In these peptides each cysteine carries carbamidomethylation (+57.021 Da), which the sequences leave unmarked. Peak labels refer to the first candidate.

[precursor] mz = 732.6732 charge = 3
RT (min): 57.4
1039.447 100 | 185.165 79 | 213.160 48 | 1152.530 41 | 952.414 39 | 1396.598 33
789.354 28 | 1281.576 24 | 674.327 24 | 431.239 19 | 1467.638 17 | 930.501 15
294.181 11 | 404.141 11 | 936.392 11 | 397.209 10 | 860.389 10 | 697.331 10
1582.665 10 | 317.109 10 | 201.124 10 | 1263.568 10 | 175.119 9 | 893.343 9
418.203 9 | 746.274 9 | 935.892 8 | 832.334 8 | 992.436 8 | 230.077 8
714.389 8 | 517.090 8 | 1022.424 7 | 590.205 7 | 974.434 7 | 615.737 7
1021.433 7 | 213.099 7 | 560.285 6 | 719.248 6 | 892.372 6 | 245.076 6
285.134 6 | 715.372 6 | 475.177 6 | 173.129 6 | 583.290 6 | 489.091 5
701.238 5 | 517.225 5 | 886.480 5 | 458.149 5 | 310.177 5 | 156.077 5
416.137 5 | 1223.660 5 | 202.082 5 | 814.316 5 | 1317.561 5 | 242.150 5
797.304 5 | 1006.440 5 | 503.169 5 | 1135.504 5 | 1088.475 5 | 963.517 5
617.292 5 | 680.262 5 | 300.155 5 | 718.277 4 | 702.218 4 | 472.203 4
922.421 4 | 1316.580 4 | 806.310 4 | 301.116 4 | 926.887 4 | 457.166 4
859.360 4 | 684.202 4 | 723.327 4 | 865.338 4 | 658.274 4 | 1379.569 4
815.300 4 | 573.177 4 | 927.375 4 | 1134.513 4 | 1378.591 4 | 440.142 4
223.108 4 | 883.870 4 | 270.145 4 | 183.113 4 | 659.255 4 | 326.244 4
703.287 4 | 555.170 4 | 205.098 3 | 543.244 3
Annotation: y8 = 1039.447 | a2 = 185.165 | b2 = 213.160 | y9 = 1152.530 | y7 = 952.414 | y11 = 1396.598 | y6 = 789.354 | y10 = 1281.576 | y5 = 674.327 | y3 = 431.239 | y12 = 1467.638 | y2 = 294.181 | int. SSND = 404.141 | y16^2+i = 936.392 | y13 = 1582.665 | int. SND = 317.109 | int. IS = 201.124 | y10-H2O = 1263.568 | y16^2 = 935.892 | y17^2 = 992.436 | int. ND = 230.077 | y8-NH3 = 1022.424 | y8-H2O = 1021.433 | y4 = 560.285 | y15^2 = 892.372 | int. DE = 245.076 | int. HF = 285.134 | int. IS-CO = 173.129 | int. SN = 202.082 | y9-NH3 = 1135.504 | int. NDA = 301.116 | y16-H2O^2 = 926.887 | y11-NH3 = 1379.569 | y16-NH3^2 = 927.375 | y9-H2O = 1134.513 | y11-H2O = 1378.591 | int. IS-H2O = 183.113 | b3 = 326.244
Likeliest peptide: IVISSNDADELSYDNEHFK - 99%
Molecular formula: C95H142N24O36; Monoisotopic mass: 2195.0019 Da; Matched intensity: 65%; Bond coverage: 15 of 18; Species: Segatella baroniae; Neutral mass: 2194.998 Da; Residues whose order the peaks leave open: I1-V2, S5-N6, F18-K19

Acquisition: Species sampled: Segatella baroniae B14. The sample: strain: B14; material: cells; medium: M2-B. Enzyme used for proteolysis: trypsin. MS instrument: Q Exactive HF | fragmentation: HCD.